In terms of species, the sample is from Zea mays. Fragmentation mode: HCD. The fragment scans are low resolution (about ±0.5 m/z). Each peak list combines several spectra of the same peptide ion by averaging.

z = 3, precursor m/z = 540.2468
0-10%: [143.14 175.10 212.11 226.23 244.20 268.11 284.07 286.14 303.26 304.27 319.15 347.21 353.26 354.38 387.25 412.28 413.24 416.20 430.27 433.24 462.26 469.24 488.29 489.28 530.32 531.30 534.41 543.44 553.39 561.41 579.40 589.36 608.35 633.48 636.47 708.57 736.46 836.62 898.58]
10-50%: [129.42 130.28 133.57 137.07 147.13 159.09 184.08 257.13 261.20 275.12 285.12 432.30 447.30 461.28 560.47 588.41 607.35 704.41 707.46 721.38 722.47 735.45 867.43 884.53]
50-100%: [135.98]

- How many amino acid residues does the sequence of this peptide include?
  The peptide is 12 residues long.

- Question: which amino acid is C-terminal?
  That is lysine (K).

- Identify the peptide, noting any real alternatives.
  FHFVGFYNC[Carbamidomethyl]WNK (confidence 99%)

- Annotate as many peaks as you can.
  Y immonium: 135.98
b(2)^2: 143.14
y(1): 147.13
W immonium: 159.09
y(2)-NH3: 244.20
y(2): 261.20
b(2): 285.12
y(3)-NH3: 430.27
b(3): 432.30
b(3) iso1: 433.24
y(3): 447.30
b(4): 531.30
b(5): 588.41
y(4): 607.35
y(4) iso1: 608.35
y(5)-NH3: 704.41
y(5): 721.38
y(5) iso1: 722.47
b(6): 735.45
y(6)-NH3: 867.43
y(6): 884.53
b(7): 898.58

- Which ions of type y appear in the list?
  y1, y2, y3, y4, y5 and y6.